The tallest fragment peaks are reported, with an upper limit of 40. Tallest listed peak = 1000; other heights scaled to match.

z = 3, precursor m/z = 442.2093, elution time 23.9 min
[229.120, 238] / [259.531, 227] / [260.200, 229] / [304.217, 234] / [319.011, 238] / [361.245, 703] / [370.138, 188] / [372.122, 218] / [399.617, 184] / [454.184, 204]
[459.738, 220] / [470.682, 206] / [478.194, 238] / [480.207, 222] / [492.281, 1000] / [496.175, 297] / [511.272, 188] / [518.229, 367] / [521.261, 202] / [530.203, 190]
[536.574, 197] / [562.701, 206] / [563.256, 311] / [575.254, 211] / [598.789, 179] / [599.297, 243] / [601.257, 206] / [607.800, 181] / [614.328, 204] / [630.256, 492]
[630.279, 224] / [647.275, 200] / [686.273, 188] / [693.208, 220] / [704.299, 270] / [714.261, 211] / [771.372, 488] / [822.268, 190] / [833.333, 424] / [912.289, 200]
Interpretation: (-17.03)-QDYKEGEMTLK, 0.99
Modified residues: cyclisation to pyroglutamate on the N-terminus | Precursor error: +3.3 ppm | Protein: Proteasome subunit alpha type-4 (PSMA4, P25789) | Location: 177-187 | Taxon: Homo sapiens | Order not shown by the fragments: Q1-K4, L10-K11
Peak assignments: y2 = 260.20; y3 = 361.25; b3-H2O = 372.12; y8-NH3(2+) = 459.74; y4 = 492.28; b4 = 518.23; y10-NH3(2+) = 598.79; b5-NH3 = 630.26; b5 = 647.28; b6-H2O = 686.27; b6 = 704.30; b7 = 833.33

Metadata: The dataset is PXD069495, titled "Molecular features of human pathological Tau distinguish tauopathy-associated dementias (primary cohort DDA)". The sample originates from Homo sapiens. Sample conditions: material: cerebral cortex; clinical group: Alzheimer disease; extract: sarkosyl-insoluble fraction. Proteins were cut into peptides with trypsin. For these measurements the instrument was timsTOF Pro.